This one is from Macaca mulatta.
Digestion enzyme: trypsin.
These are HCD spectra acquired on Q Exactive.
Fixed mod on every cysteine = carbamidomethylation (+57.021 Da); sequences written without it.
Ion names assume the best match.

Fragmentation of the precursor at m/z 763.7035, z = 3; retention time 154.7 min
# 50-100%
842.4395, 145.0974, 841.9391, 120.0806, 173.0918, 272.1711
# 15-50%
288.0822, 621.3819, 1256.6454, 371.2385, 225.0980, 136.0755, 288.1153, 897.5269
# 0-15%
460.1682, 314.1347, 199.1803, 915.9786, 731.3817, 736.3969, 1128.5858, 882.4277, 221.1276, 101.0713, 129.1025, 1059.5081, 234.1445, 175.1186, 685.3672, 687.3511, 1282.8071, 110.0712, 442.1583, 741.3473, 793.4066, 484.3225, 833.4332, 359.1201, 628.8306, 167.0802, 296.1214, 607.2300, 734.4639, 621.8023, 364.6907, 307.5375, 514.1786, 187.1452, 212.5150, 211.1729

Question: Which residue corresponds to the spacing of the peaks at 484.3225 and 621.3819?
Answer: The gap equals 137.0594 and corresponds to histidine (H), which has a residue mass of 137.0589.

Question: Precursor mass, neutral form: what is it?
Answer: 2288.089 Da, calculated as (m/z − 1.00728) × 3.

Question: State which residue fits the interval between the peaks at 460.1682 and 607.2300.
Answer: Gap of 147.0618 observed, consistent with residue mass 147.0684 for phenylalanine (F).

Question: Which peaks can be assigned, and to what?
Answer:
y_1	175.12
y_2	272.17
y_3	371.24
y_4	484.32
y_5	621.38
y_6	734.46
y_7	897.53
y_9	1128.59
y_10	1256.65
y_10^2	628.83
y_11^2	685.37
y_13^2	793.41
y_14^2	841.94
b_2	173.09
b_3	288.12
b_5	460.17
b_6	607.23
y_14-17^2	833.43
b_5-18	442.16
a_2	145.10
internal DGD	288.08
internal PDT-18	296.12
internal PDT	314.13
internal ADGD	359.12
imm Q	101.07
imm H	110.07
imm F	120.08
imm Y	136.08
y_14^2 iso1	842.44

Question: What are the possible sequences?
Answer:
* TADGDFPDTIQCAYIHLVPR, 99%

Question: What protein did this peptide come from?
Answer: Kallikrein-6 isoform A preproprotein (KLK6, F6XIP4), residues 146 to 165.

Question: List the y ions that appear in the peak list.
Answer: y1, y2, y3, y4, y5, y6, y7, y9, y10, y11, y13 and y14.

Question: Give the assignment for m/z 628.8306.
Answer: The m/z 628.8306 peak is y_10^2, meaning the last 10 residues (QCAYIHLVPR), charge 2+.